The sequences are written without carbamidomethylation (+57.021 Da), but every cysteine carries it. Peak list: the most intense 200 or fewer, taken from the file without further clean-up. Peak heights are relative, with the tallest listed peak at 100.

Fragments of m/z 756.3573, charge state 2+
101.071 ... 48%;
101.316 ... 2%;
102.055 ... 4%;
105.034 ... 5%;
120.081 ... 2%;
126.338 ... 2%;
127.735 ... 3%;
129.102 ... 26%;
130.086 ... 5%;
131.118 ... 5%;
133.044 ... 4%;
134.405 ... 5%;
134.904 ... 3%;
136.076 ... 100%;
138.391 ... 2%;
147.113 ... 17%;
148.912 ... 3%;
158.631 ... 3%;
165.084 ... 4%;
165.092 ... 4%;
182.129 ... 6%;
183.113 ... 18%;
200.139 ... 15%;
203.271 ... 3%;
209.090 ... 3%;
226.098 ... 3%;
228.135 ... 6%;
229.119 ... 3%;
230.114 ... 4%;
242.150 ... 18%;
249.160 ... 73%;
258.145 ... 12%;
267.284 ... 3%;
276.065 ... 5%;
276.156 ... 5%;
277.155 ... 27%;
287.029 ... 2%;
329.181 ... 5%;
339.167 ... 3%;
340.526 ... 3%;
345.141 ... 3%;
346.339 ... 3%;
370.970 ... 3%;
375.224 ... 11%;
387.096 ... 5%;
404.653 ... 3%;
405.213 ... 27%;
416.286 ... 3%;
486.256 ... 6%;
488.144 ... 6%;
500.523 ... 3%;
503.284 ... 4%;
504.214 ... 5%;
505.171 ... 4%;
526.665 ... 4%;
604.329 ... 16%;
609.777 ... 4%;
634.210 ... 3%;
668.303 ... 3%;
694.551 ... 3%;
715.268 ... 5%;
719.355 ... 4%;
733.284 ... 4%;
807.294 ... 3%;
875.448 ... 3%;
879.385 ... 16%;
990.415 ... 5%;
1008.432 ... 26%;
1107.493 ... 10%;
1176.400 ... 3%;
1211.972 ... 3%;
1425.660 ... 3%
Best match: YLQVECDTQVEK, confident
Formula: C64H102N16O24S
Calculated monoisotopic mass: 1510.6974 Da
Bond coverage: 10 of 11
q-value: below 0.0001
Protein's organism: Mus musculus
Stretches of unproven order: Y1-L2
Fragment annotation:
y1 +K 147.11
y2 +E 276.16
y3 +V 375.22
y4 +Q 503.28
y5 +T 604.33
y6 +D 719.36
y7 +C 879.39
y8 +E 1008.43
y9 +V 1107.49
b2 +YL 277.16
b3 +Q 405.21
y1-H2O 129.10
y1-NH3 130.09
y2-H2O 258.15
y4-NH3 486.26
y8-H2O 990.42
a2 249.16
internal QV-CO 200.14
internal QV 228.14
internal VE 229.12
internal TQ 230.11
internal LQ 242.15
internal CD 276.07
internal TQV 329.18
internal DTQ 345.14
internal CDTQ 505.17
immonium Q 101.07
immonium E 102.06
immonium C(cam) 133.04
immonium Y 136.08

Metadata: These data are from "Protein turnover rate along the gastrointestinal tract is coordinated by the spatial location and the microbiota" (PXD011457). The sample analysed here came from Mus musculus. The study measures protein turnover and expression of intestinal epithelial cell proteins in mice by in vivo stable isotope labelling over time. Five intestinal segments are compared, and germ-free mice are compared with conventionally raised mice. Experimental condition: fraction: SAX fraction pH 3. enzyme=trypsin. The peptide ions were fragmented by HCD.